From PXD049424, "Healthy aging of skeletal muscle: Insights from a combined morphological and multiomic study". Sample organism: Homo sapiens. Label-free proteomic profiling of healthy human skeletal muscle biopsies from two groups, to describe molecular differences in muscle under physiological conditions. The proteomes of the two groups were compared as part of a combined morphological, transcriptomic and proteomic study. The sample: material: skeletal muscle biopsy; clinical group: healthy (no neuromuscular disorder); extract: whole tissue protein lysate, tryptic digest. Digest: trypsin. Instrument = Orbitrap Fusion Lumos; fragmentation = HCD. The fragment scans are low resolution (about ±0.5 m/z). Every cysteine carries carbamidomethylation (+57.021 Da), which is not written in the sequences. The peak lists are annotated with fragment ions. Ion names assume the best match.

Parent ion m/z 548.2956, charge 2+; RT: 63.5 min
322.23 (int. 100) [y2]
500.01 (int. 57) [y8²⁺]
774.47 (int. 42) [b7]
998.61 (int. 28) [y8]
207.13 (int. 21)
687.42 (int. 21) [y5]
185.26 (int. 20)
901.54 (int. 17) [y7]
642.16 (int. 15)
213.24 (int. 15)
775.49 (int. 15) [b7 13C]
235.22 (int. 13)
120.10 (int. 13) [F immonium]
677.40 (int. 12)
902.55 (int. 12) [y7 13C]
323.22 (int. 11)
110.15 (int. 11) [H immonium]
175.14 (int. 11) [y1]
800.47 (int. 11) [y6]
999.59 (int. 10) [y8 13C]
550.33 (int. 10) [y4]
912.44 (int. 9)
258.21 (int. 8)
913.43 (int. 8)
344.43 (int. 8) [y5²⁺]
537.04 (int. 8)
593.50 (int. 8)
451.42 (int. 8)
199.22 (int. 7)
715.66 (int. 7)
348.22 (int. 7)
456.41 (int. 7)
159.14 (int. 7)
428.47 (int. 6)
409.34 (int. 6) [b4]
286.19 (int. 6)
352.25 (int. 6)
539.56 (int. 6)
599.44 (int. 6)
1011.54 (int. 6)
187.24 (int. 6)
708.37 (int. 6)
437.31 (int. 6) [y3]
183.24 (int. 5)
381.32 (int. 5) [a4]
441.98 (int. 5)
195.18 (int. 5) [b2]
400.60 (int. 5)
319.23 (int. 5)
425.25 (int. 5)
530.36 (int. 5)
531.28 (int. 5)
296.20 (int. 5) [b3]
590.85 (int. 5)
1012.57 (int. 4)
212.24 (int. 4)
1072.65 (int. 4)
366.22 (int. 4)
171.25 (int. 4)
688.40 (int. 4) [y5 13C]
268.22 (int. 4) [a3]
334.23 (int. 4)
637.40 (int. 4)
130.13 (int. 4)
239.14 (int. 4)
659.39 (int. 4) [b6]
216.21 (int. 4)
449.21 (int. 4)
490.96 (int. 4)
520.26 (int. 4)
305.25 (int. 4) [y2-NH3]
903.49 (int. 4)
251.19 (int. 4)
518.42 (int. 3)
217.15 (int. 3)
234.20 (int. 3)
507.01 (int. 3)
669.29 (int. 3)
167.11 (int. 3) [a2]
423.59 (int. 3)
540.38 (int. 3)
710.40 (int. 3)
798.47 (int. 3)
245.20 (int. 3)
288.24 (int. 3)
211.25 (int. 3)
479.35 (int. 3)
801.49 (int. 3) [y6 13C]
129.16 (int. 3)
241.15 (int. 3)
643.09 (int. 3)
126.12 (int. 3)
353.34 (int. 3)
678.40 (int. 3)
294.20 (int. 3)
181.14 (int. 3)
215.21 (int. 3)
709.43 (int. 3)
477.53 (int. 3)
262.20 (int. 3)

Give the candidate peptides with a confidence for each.
PPTLHLDFR - 90%

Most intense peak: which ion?
m/z 322.23, ion y2, the last 2 residues (FR), charge 1+.

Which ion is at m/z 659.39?
For m/z 659.39, the assignment is b6: the first 6 residues (PPTLHL), charge 1+.